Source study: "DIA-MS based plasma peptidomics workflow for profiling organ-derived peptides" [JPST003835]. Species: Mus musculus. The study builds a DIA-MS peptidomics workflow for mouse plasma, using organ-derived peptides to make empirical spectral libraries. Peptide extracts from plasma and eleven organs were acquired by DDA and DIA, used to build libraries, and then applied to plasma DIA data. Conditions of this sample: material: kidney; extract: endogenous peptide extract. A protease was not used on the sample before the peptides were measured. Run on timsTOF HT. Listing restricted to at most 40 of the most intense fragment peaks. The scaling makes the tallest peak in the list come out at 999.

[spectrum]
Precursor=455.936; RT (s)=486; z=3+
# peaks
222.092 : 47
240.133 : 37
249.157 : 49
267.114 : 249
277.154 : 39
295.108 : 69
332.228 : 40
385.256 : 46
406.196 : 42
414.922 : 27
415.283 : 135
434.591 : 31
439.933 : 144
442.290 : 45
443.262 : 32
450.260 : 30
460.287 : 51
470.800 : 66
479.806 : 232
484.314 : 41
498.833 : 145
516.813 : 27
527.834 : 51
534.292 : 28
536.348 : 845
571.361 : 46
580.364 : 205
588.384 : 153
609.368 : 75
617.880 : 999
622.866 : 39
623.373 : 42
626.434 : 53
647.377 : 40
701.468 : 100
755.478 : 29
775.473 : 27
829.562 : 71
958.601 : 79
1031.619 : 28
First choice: MYLEKLKQKKG
Estimated confidence: near certain
PTMs: none
Calculated mass: 1364.7850 Da
Organism: Mus musculus
Precursor neutral mass: 1364.786 Da
Order not shown by the fragments: K9-G11
Assigned peaks: 267.114 -> a2; 277.154 -> internal-YL; 295.108 -> b2; 332.228 -> y3; 385.256 -> internal-KQK; 406.196 -> internal-YLE; 415.283 -> y7++; 443.262 -> y4-NH3; 450.260 -> precursor-NH3+++; 460.287 -> y4; 470.800 -> y8-H2O++; 479.806 -> y8++; 484.314 -> internal-LEKL; 527.834 -> y9-NH3++; 534.292 -> internal-YLEK; 536.348 -> y9++; 571.361 -> y5-NH3; 588.384 -> y5; 609.368 -> y10-NH3++; 617.880 -> y10++; 701.468 -> y6; 829.562 -> y7; 958.601 -> y8